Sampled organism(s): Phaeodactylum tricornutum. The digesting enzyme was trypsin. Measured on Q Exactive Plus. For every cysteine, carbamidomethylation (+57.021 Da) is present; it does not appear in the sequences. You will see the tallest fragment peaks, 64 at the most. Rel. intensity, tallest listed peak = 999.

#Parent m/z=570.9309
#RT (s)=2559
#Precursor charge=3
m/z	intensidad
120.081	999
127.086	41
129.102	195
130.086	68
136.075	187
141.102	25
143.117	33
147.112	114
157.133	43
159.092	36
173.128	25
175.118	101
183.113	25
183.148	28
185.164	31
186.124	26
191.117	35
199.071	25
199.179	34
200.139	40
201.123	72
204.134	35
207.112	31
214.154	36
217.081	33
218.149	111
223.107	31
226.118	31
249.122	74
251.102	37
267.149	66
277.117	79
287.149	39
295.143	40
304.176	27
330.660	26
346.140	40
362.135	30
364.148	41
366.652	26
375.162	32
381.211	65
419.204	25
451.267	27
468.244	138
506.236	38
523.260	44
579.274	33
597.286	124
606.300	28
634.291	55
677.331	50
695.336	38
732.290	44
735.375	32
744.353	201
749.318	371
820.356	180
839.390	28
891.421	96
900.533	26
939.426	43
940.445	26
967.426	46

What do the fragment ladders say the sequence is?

The precursor has m/z 570.9309 and charge 3+, which gives a neutral mass of 1709.771 Da.

The y-ion series, read from the C-terminus, with a start of 19.018 (water plus a proton):
y1 147.112: +128.094 = K
y2 218.149: +71.037 = A
y3 381.211: +163.062 = Y
y4 468.244: +87.033 = S
y5 597.286: +129.042 = E
y6 744.353: +147.067 = F
y7 891.421: +147.068 = F
From: last y ion; to: whole peptide (MH+); difference: 819.36 = a gap, not read here

Start at 1.007 (a proton) and follow the b series from the N-terminus:
b2 304.176: +303.169 = maybe F + R; order not shown
b3 419.204: +115.028 = D
b4 506.236: +87.032 = S
b5 634.291: +128.055 = Q
b6 749.318: +115.027 = D
b7 820.356: +71.038 = A
b8 967.426: +147.070 = F

That gives [303.169]DSQDAFFESYAK; these steps do not settle the rest.

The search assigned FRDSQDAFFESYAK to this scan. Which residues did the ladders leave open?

- FR: calculated 303.170, observed 303.169
Peptide mass: 1709.769 Da (calculated).

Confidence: secure, 99%
Fragment ions: 120.081 = immonium F | 129.102 = y1-H2O | 130.086 = y1-NH3 | 136.075 = immonium Y | 147.112 = y1 | 199.071 = int. ES-H2O | 200.139 = y2-H2O | 201.123 = y2-NH3 | 217.081 = int. ES | 218.149 = y2 | 223.107 = int. SY-CO | 249.122 = int. FE-CO | 251.102 = int. SY | 267.149 = int. FF-CO | 277.117 = int. FE | 287.149 = b2-NH3 | 295.143 = int. FF | 304.176 = b2 | 346.140 = int. FES-H2O | 364.148 = int. FES | 366.652 = b6-NH3++ | 375.162 = b6++ | 381.211 = y3 | 419.204 = b3 | 468.244 = y4 | 506.236 = b4 | 579.274 = y5-H2O | 597.286 = y5 | 606.300 = a5 | 634.291 = b5 | 732.290 = b6-NH3 | 744.353 = y6 | 749.318 = b6 | 820.356 = b7 | 891.421 = y7 | 939.426 = a8 | 967.426 = b8